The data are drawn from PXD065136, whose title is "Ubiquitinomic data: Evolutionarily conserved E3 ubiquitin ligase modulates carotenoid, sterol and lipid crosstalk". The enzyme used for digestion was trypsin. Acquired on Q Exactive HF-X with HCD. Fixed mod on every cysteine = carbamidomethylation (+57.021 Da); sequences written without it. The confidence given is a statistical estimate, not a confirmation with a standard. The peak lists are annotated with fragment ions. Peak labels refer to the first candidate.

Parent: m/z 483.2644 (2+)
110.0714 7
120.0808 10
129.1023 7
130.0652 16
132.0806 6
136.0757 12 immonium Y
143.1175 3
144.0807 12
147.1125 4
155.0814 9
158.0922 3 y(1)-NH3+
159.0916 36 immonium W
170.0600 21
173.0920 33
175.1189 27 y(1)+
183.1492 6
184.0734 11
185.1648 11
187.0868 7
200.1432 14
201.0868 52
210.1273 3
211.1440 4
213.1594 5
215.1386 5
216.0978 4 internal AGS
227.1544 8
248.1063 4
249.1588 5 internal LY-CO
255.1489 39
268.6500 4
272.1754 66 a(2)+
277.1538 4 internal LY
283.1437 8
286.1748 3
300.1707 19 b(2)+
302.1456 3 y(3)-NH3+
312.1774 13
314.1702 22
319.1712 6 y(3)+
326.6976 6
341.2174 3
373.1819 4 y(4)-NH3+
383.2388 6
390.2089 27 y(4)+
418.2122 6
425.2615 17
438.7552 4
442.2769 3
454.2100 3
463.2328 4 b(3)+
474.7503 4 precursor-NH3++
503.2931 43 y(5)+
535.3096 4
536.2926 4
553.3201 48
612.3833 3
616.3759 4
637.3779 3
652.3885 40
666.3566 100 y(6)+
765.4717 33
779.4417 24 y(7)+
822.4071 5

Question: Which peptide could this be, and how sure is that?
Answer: WLYLAGSR
Certainty: 99%
Lower-ranked matches: none found

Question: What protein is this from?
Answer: Oxidation resistance protein 1 (A0A0F7SG47), residues 817 to 824.

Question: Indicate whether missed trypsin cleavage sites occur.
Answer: It has none.